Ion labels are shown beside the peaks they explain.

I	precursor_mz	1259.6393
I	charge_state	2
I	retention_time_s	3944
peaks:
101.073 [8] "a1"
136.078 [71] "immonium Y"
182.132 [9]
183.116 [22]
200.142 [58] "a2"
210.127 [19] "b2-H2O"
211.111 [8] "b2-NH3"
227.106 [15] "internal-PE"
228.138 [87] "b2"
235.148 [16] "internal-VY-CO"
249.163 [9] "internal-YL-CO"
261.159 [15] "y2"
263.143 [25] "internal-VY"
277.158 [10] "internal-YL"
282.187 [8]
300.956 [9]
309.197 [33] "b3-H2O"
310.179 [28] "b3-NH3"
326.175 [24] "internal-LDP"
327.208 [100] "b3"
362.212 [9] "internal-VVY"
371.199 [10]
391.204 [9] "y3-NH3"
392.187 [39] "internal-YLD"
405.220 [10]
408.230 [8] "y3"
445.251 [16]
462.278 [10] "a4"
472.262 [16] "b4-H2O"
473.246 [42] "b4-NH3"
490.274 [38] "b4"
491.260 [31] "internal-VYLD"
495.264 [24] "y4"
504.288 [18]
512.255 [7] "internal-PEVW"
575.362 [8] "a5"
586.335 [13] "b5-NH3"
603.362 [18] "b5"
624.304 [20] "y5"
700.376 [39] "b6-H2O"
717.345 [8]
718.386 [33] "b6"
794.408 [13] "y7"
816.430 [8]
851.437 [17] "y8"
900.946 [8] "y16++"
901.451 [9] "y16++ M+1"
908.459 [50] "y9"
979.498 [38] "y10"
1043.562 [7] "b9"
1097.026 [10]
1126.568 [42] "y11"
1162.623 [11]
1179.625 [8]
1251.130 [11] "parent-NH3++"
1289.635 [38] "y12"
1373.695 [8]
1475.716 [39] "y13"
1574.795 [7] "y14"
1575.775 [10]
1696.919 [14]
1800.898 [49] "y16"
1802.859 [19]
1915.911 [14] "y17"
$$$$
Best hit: QVVYLDPEVWYFAGGGIESFNK [0.99]
PTMs: none
Formula: C120H168N26O34
Theoretical neutral mass: 2517.2216 Da
Precursor error: +16.8 ppm
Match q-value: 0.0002
Precursor neutral mass: 2517.264 Da

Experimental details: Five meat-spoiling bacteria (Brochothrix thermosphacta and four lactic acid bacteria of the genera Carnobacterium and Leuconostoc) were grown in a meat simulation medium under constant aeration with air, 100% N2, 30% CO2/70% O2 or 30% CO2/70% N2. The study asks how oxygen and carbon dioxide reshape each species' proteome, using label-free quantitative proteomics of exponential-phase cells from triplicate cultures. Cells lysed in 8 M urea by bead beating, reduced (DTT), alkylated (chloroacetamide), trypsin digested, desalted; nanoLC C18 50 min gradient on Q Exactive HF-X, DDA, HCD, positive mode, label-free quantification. Sample details: material: bacterial cells; medium: meat simulation medium; time: exponential growth phase. enzyme=trypsin. MS/MS on Q Exactive HF-X, fragmentation by HCD.